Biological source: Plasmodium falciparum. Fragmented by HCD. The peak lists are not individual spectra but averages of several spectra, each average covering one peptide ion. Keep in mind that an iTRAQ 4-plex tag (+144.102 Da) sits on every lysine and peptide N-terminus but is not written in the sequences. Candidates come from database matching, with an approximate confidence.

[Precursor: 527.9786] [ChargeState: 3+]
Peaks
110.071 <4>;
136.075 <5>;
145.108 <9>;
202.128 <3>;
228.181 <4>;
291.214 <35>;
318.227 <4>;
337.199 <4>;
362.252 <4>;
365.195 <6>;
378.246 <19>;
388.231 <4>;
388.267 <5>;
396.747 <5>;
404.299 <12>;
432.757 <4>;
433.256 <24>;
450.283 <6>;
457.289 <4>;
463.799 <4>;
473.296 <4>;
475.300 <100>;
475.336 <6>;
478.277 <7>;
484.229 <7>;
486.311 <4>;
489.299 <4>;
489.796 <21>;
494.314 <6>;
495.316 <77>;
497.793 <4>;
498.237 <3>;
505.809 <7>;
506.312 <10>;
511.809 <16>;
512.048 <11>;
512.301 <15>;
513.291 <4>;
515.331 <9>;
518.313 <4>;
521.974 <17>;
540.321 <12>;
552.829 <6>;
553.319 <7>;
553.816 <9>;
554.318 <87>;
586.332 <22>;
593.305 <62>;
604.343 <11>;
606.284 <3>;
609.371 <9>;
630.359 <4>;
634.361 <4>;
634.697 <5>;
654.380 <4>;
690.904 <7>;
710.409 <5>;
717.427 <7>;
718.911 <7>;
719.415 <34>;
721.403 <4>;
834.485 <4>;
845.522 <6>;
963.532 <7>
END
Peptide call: GYLDKLEPSK
Assignment confidence: 99%
Mods: only the fixed ones | Formula: C64[13C]9H120N15[15N]3O20 | Monoisotopic mass: 1580.9139 Da | Share of listed intensity explained: 69% | Bond coverage: 9 of 9
Fragment ions: 475.300 = y_3, 554.318 = b_7++, 495.316 = y_6++, 593.305 = b_4, 291.214 = y_1, 433.256 = b_5++, 586.332 = y_4-H2O, 489.796 = b_6++, 378.246 = y_2, 521.974 = precursor-H2O+++, 604.343 = y_4, 609.371 = y_8++, 145.108 = cleaved tag, 515.331 = int KLE, 690.904 = y_9++, 478.277 = b_3, 717.427 = y_5, 450.283 = a_3, 552.829 = y_7++, 365.195 = b_2, 136.075 = immonium Y, 337.199 = a_2, 486.311 = y_6-H2O++, 388.231 = int DK, 457.289 = y_3-H2O, 630.359 = int DKLE, 202.128 = b_1